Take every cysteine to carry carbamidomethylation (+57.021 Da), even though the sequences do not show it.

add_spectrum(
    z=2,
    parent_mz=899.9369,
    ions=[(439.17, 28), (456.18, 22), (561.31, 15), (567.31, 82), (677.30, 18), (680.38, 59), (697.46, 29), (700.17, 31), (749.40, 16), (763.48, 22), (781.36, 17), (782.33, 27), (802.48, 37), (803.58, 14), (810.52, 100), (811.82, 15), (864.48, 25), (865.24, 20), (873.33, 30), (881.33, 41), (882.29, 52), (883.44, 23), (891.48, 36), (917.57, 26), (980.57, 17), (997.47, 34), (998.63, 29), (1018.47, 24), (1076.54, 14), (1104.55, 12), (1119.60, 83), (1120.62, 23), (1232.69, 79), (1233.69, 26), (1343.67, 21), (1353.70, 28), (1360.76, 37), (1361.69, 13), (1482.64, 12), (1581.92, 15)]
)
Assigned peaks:
561.31,y5
802.48,y7
917.57,y8
1018.47,y9
1119.60,y10
1232.69,y11
1360.76,y12
749.40,y13²⁺
439.17,b3
567.31,b4
680.38,b5
781.36,b6
997.47,b8
1353.70,b11
1482.64,b12
1581.92,b13
1343.67,y12-NH3
763.48,b6-H2O
864.48,b7-H2O
803.58,y7 iso1
1120.62,y10 iso1
1233.69,y11 iso1
1361.69,y12 iso1
Best match: (+27.99)-CIHQLTTDLQDEVAK (85%)
PTMs: formylation on the N-terminus
Molecular formula: C75H123N21O28S
Calculated mass: 1797.8567 Da
Bonds covered: 11 of 14
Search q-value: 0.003
From protein: Importin subunit beta-4 (KAP123, P40069)
Order not fixed by the main ion series: C1-I2, L9-Q10, A14-K15

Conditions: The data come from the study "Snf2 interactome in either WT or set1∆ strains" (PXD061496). The sample analysed here came from Saccharomyces cerevisiae. Recorded for this sample: material: Snf2-GFP affinity purification; extract: GFP nanobody pull-down, in-gel trypsin digest. Protein cleavage by trypsin. These spectra were measured on Orbitrap Fusion. Expect fragment mass errors of up to 0.5 m/z.